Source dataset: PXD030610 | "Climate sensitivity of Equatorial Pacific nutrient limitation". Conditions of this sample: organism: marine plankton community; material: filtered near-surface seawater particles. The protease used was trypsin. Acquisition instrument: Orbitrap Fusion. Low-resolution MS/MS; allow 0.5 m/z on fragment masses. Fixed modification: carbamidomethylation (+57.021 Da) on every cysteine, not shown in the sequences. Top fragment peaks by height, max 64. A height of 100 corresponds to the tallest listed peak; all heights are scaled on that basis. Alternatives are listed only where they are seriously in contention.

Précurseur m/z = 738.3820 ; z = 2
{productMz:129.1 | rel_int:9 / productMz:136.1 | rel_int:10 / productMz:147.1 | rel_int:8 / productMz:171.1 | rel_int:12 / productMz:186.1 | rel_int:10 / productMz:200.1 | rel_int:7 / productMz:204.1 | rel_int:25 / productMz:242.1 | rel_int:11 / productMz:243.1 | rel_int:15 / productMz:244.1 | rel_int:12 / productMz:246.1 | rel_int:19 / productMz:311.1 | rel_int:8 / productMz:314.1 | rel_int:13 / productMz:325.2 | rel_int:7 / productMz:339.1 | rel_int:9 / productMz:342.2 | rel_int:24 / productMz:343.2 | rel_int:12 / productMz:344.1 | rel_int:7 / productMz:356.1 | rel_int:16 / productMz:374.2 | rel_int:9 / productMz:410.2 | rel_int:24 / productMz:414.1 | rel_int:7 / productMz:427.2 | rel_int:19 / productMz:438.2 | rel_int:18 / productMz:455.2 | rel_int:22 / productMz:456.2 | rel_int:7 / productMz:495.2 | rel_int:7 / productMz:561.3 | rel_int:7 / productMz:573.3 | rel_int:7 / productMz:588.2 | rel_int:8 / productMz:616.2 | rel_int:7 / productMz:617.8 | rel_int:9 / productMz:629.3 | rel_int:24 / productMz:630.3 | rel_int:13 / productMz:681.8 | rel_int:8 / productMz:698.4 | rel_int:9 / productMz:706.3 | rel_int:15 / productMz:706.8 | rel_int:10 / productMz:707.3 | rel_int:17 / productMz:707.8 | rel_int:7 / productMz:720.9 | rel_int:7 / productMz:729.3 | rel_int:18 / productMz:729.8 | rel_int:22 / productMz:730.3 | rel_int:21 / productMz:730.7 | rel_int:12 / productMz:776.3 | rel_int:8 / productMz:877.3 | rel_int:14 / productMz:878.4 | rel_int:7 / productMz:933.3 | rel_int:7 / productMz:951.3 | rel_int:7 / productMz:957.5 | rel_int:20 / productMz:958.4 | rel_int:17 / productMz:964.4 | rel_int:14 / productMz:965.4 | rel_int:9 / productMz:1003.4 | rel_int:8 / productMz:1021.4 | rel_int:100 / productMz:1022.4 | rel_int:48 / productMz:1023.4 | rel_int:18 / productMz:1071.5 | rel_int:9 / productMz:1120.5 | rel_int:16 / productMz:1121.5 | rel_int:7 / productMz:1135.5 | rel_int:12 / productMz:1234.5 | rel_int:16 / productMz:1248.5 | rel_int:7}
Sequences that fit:
- IGANVGSTM[Oxidation]GPTGLGK (confidence 99%)
Mods: oxidation on M9; Explained intensity: 55%; Bond coverage: 12 of 15; Order not fixed by the main ion series: G10-T12, G13-L14
Marked peaks:
129.1 y1-H2O
147.1 y1
171.1 b2
186.1 y2-H2O
204.1 y2
242.1 b3
339.1 b4-NH3
356.1 b4
374.2 y4
427.2 a5
438.2 b5-NH3
455.2 b5
456.2 b5 iso1
495.2 b6-NH3
617.8 y13²⁺
629.3 y7
630.3 y7 iso1
681.8 y15²⁺
729.3 parent-H2O²⁺
776.3 y8
877.3 y9
878.4 y9 iso1
964.4 y10
965.4 y10 iso1
1003.4 y11-H2O
1021.4 y11
1022.4 y11 iso1
1120.5 y12
1121.5 y12 iso1
1234.5 y13